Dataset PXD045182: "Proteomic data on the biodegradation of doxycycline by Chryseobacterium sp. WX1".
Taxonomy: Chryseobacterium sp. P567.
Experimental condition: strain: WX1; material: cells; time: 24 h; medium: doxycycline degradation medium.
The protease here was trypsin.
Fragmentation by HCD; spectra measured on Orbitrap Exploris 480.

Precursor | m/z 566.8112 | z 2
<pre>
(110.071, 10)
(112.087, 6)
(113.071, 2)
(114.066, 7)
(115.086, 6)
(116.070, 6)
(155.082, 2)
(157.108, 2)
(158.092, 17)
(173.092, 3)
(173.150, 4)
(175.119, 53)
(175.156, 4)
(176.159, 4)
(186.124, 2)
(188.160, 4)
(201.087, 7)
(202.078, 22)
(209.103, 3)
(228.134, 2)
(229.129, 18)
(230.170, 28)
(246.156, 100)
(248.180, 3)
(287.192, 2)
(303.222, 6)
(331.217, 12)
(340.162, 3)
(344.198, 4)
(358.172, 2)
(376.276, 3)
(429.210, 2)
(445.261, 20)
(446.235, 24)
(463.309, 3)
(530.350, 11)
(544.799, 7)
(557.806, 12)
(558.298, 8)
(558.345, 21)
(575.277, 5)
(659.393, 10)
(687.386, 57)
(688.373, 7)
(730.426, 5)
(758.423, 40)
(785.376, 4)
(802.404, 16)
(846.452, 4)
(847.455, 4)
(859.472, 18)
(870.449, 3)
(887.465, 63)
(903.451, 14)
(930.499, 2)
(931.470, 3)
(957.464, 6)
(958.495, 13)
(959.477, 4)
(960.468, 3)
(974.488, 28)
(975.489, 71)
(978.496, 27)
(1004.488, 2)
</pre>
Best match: (tmt)-TNIEAEAR, 80%; else (tmt)-TNLEAEAR, 15%
Precursor neutral mass: 1131.608 Da
Fragment matches (first sequence): y1 = 175.119, y2 = 246.156, y4 = 446.235, y5 = 575.277, y7 = 802.404, b1 = 331.217, b2 = 445.261, b3 = 558.345, b4 = 687.386, b5 = 758.423, b6 = 887.465, b7 = 958.495, y1-H2O = 157.108, y1-NH3 = 158.092, y2-NH3 = 229.129, y3-NH3 = 358.172, y4-NH3 = 429.210, y7-NH3 = 785.376, a1 = 303.222, a3 = 530.350, a4 = 659.393, a5 = 730.426, a6 = 859.472, precursor-H2O++ = 557.806, precursor-NH3++ = 558.298, EA-CO internal = 173.092, EA internal = 201.087, NI internal = 228.134, imm(R-NH3) = 112.087, cleaved tag = 230.170